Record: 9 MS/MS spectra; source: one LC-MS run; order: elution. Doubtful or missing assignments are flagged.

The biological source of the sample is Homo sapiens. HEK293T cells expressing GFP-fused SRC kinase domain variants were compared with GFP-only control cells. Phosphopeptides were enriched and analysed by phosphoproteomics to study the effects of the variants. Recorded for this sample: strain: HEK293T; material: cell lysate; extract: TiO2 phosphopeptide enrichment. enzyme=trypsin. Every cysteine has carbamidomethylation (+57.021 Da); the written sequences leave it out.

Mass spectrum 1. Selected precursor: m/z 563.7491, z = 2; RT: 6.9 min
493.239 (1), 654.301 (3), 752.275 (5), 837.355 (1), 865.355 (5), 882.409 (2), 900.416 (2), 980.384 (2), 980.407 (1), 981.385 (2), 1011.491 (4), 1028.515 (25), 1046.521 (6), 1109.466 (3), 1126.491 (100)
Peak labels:
b6	752.275
b7	865.355
b8	980.384
b6-H3PO4	654.301
b8-H3PO4	882.409
p	1126.491
b8 isotope	981.385
Peptide: ARS(ph)NENLDK - probable, 90%
Organism: Homo sapiens

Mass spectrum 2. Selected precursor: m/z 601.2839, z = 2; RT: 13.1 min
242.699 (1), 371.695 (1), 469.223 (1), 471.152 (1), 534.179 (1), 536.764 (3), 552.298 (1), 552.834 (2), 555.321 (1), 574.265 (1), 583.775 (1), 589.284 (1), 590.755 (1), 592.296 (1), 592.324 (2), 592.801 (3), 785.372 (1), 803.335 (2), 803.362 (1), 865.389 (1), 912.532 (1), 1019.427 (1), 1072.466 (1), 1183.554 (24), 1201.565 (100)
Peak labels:
y7	803.335
y9++	536.764
p-H3PO4++	552.298
p	1201.565
Peptide: EIRPTY(ph)AGSK - uncertain, 50% or EIRPT(ph)YAGSK - outside chance, 5% or EIRPTYAGS(ph)K - outside chance, 5% or anything else - uncertain, 40%
These differ only in where the modification sits.

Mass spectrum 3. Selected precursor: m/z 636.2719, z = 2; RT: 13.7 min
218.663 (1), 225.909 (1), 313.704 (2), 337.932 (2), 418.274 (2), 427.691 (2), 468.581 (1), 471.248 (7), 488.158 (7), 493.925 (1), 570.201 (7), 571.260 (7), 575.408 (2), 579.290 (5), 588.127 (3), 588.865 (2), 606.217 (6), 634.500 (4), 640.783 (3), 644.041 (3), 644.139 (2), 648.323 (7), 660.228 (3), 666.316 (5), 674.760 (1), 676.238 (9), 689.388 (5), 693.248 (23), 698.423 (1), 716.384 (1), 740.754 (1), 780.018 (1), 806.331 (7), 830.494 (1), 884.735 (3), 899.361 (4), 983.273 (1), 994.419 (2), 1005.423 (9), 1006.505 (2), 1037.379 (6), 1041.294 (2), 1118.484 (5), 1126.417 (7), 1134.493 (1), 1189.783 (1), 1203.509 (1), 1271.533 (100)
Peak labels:
y4	606.217
y5	693.248
y6	806.331
y8	1005.423
y9	1134.493
b5	579.290
b6	666.316
b6-H2O	648.323
p	1271.533
Peptide: HEAQLSTDY(ph)K - secure, 98%
Organism: Homo sapiens

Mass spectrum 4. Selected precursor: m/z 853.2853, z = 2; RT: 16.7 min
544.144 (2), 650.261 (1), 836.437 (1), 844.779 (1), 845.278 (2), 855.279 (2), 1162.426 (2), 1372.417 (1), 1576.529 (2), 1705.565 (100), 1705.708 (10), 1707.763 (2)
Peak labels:
y5	650.261
y9	1162.426
y12	1576.529
b4	544.144
p-NH3++	844.779
p	1705.565
p-NH3++ isotope	845.278
Peptide: (ac)-SNGY(ph)EDHMAEDCR - probable, 85% or (ac)-S(ph)NGYEDHMAEDCR - outside chance, 5%
These differ only in where the modification sits.
Organism: Homo sapiens

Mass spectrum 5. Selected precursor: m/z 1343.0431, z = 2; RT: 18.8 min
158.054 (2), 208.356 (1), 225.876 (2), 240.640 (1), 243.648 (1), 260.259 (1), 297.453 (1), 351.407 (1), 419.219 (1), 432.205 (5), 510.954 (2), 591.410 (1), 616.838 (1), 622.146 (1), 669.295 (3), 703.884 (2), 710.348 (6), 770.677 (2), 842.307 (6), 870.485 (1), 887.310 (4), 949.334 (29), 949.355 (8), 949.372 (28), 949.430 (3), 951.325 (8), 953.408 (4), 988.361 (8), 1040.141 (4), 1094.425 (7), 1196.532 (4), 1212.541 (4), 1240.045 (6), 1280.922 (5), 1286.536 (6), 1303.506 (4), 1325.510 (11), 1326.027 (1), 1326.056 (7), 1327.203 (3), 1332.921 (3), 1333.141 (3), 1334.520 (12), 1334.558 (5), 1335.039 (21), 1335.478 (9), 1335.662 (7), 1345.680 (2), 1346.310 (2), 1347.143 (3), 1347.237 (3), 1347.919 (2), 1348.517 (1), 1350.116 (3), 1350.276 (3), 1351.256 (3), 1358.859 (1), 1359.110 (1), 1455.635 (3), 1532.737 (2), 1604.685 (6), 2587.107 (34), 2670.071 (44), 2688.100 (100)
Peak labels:
y3	432.205
y7	887.310
y8	988.361
b10	1212.541
b12	1455.635
p-NH3++	1334.520
Peptide: QLQEDQENNLQDNQTSNSS(ph)PCR - uncertain, 45% or QLQEDQENNLQDNQTSNS(ph)SPCR - outside chance, 10% or anything else - uncertain, 45%
These differ only in where the modification sits.

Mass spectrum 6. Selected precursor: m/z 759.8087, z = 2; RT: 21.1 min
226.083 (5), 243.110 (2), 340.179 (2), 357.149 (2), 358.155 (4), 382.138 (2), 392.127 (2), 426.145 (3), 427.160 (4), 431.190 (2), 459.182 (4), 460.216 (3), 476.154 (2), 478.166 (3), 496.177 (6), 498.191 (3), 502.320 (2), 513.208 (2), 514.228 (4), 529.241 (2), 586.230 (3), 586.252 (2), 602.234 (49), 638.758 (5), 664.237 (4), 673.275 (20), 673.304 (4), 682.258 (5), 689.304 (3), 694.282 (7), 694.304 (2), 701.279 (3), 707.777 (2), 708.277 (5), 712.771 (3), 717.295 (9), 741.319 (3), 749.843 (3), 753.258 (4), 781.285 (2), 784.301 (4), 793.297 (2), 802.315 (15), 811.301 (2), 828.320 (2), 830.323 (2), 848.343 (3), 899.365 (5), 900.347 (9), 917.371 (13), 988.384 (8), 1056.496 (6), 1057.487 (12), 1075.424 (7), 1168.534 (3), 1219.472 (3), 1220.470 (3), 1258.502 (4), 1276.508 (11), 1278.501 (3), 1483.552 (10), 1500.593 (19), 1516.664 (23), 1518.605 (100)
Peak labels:
y4	602.234
y5	673.275
y6	802.315
y7	988.384
y8	1075.424
y10	1219.472
y11	1276.508
y11++	638.758
b2	243.110
b4	357.149
b7	717.295
b9	917.371
y6-H2O	784.301
y11-H2O	1258.502
y12-NH3++	694.282
b2-NH3	226.083
b5-NH3	427.160
b6-H2O	513.208
b8-H2O	828.320
b9-H2O	899.365
b9-NH3	900.347
a7	689.304
p	1518.605
y10 isotope	1220.470
Peptide: NQGGSSWEAPY(ph)SR - secure, 99%
Organism: Homo sapiens

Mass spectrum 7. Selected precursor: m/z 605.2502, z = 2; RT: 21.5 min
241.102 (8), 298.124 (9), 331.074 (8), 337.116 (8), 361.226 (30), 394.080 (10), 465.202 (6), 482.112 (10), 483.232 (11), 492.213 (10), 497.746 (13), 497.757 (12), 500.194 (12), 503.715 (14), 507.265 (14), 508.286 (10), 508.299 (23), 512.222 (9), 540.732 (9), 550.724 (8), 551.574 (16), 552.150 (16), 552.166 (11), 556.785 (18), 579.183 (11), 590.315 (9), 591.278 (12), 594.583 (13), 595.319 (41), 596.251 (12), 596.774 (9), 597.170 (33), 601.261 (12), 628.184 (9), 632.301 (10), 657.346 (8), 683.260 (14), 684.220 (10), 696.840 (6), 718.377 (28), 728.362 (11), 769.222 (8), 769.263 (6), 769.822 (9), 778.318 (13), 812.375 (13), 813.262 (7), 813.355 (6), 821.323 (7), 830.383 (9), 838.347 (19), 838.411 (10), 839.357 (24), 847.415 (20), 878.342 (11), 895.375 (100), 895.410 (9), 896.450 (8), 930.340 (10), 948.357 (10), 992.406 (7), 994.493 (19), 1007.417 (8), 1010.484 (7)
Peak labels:
y3	361.226
y4	508.286
y5	595.319
y6	838.347
y7	895.375
y8++	512.222
y9++	540.732
b8	948.357
y6-NH3	821.323
y7-NH3	878.342
b5-H2O	597.170
b8-H2O	930.340
p-H2O++	596.251
Peptide: EGQGY(ph)SFVSR - secure, 99%
Organism: Homo sapiens

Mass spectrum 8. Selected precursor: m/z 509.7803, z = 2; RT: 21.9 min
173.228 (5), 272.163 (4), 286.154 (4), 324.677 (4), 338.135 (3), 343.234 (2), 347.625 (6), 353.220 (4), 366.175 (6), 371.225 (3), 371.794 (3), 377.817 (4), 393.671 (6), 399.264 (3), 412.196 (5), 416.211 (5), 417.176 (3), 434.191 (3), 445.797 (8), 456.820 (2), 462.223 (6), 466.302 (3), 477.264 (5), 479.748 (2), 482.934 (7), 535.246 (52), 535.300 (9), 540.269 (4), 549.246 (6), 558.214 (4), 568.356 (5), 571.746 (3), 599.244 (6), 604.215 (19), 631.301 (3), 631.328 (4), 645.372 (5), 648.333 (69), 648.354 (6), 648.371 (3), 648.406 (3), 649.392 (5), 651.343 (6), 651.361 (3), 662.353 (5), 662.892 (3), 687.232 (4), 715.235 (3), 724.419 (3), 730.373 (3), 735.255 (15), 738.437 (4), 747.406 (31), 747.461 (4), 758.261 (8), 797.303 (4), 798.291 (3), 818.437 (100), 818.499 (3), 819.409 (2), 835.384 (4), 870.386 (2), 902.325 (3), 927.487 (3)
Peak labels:
y5	535.246
y6	648.333
y7	747.406
y8	818.437
b3	272.163
b4	371.225
y4-NH3	417.176
y6-NH3	631.301
y7-NH3	730.373
b4-H2O	353.220
b5-H2O	466.302
a4	343.234
Peptide: TVAVITSDGR - probable, 90%
Organism: Homo sapiens

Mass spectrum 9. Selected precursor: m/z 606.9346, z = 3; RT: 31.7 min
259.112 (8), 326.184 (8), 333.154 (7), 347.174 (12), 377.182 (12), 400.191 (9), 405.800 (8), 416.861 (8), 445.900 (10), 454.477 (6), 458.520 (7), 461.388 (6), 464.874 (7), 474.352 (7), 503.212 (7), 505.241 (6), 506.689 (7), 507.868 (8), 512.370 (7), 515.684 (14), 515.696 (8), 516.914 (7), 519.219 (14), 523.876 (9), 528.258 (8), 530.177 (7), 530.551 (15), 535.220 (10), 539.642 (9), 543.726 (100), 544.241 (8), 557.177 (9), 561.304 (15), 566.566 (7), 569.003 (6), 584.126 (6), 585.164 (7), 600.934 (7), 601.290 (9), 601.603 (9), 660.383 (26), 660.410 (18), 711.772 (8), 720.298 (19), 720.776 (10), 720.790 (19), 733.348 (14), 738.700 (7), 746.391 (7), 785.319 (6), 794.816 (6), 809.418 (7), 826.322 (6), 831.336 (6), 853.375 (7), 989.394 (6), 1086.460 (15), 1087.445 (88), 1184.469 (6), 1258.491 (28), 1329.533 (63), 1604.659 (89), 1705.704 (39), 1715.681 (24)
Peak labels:
y6	989.394
y7++	543.726
y9	1258.491
y10	1329.533
y12	1604.659
y13	1705.704
b5	561.304
b7	733.348
y11-H2O++	720.298
y11-NH3++	720.790
p-H2O+++	600.934
internal FQA	347.174
internal TFQ	377.182
Peptide: LTFQAGDPY(ph)Y(ph)ISKR - probable, 85% or anything else - outside chance, 15%
Organism: Homo sapiens